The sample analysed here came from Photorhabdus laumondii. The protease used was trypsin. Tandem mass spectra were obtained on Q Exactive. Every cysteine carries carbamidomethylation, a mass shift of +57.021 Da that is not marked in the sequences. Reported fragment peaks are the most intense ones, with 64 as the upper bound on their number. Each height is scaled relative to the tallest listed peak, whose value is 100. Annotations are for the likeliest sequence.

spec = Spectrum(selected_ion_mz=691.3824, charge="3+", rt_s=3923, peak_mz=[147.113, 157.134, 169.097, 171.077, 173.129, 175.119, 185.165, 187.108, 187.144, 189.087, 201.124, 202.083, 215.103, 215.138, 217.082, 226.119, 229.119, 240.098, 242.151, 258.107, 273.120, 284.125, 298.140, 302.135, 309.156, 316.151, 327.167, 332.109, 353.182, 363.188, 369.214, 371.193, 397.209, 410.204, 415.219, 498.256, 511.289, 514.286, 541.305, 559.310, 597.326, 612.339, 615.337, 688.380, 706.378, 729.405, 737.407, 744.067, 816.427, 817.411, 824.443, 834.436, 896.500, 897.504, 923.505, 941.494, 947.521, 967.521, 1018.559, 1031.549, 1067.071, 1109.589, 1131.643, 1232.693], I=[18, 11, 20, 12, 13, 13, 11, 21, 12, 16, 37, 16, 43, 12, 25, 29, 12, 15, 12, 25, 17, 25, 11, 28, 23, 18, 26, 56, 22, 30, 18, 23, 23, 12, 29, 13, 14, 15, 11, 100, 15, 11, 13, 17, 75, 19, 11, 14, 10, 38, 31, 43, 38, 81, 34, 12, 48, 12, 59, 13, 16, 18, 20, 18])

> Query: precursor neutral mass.
A neutral mass of 2071.125 Da follows from (m/z − 1.00728) × 3.

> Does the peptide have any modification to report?
No, nothing to report.

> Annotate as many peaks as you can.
[(147.113, "y1 +K"), (363.188, "y3 +SE"), (559.310, "y5 +PV"), (706.378, "y6 +F"), (834.436, "y7 +Q"), (947.521, "y8 +I"), (1018.559, "y9 +A"), (1131.643, "y10 +L"), (1232.693, "y11 +T"), (729.405, "y13++ +PQ"), (215.103, "b2 +VD"), (302.135, "b3 +S"), (415.219, "b4 +L"), (514.286, "b5 +V"), (615.337, "b6 +T"), (941.494, "b9 +PQT"), (541.305, "y5-H2O"), (816.427, "y7-H2O"), (817.411, "y7-NH3"), (284.125, "b3-H2O"), (397.209, "b4-H2O"), (597.326, "b6-H2O"), (187.108, "a2"), (173.129, "internal-SL-CO"), (187.144, "internal-TL-CO"), (189.087, "internal-SE-CO"), (201.124, "internal-SL"), (215.138, "internal-TL"), (217.082, "internal-SE"), (226.119, "internal-PQ"), (242.151, "internal-IQ"), (298.140, "internal-DSL-H2O"), (309.156, "internal-TPQ-H2O"), (316.151, "internal-DSL"), (327.167, "internal-TPQ"), (511.289, "internal-PQTLA")]

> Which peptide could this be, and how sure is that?
VDSLVTPQTLAIQFPVSEK, very strong, 99%

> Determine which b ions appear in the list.
b2, b3, b4, b5, b6 and b9.

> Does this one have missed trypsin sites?
No, none.

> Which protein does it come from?
Phospho-2-dehydro-3-deoxyheptonate aldolase (GPY51_01940, A0A6L9JFW6), residues 12 to 30.